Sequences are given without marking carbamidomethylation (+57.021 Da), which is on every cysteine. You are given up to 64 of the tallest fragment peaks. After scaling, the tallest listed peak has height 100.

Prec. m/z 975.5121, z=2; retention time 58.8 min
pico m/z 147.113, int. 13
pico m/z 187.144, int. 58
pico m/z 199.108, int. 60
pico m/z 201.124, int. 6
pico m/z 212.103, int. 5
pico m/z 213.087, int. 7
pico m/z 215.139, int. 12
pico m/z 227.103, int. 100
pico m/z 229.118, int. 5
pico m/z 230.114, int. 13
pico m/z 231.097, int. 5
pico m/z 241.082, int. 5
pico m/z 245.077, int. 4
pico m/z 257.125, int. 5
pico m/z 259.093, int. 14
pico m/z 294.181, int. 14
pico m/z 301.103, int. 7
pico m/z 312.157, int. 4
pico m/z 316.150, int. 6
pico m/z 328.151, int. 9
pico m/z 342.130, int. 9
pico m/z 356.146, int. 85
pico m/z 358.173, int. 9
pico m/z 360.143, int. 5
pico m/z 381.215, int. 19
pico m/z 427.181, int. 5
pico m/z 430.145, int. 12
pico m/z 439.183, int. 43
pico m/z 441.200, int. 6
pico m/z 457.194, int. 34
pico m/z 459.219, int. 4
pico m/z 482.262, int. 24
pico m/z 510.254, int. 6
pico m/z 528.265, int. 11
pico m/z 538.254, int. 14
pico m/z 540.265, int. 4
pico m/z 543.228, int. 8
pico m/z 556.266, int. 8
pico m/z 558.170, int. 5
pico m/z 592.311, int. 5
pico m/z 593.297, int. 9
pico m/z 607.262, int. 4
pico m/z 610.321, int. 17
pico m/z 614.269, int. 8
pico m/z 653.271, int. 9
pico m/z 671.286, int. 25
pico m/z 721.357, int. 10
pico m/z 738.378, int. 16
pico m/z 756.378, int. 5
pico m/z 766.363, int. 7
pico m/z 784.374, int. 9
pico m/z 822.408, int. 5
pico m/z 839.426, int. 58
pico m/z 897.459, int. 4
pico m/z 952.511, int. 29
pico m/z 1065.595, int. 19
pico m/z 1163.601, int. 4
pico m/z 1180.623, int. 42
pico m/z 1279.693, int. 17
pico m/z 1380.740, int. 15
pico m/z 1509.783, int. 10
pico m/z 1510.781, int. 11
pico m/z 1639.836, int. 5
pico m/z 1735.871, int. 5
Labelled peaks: 227.10 (int. PE); 356.15 (int. PEE); 199.11 (int. PE-CO); 187.14 (a_2); 839.43 (y_7); 1180.62 (y_10); 457.19 (int. PEET); 952.51 (y_8); 671.29 (int. PEETVD); 482.26 (y_4); 1065.60 (y_9); 381.22 (y_3); 610.32 (y_5); 1279.69 (y_11); 738.38 (y_6); 1380.74 (y_12); 294.18 (y_2); 259.09 (int. EE); 230.11 (int. TQ); 147.11 (y_1); 215.14 (b_2); 1510.78 (y_13 isotope); 1509.78 (y_13); 721.36 (y_6-NH3); 593.30 (y_5-NH3); 358.17 (int. TQQ); 342.13 (int. EET-H2O); 556.27 (int. PEETV); 213.09 (int. ET-H2O); 316.15 (int. TVD); 201.12 (int. TV); 1735.87 (y_15); 592.31 (y_5-H2O); 360.14 (int. EET); 241.08 (int. EE-H2O); 212.10 (int. TQ-H2O); 822.41 (y_7-NH3); 229.12 (int. DL); 257.13 (int. QQ); 231.10 (int. ET); 1163.60 (y_10-NH3); 459.22 (int. TQQT)
Top hit: TLPEETVDLITQQTSFK
Confidence in the match: 0.99
Next best: none found
Modifications: none
Chemical formula: C86H140N20O31
Error: +5.3 ppm
Explained intensity: 81%
Cleavages seen: 14 of 16
Organism: Felis catus
Measured neutral mass: 1949.010 Da
Order taken from the database: T1-L2, P3-E4

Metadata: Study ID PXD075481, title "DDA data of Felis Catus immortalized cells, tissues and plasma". The sample under study is from Felis catus. Sample conditions: material: brain tissue; health: healthy. Digestion enzyme: trypsin. Acquisition details: instrument Q Exactive HF, fragmentation HCD.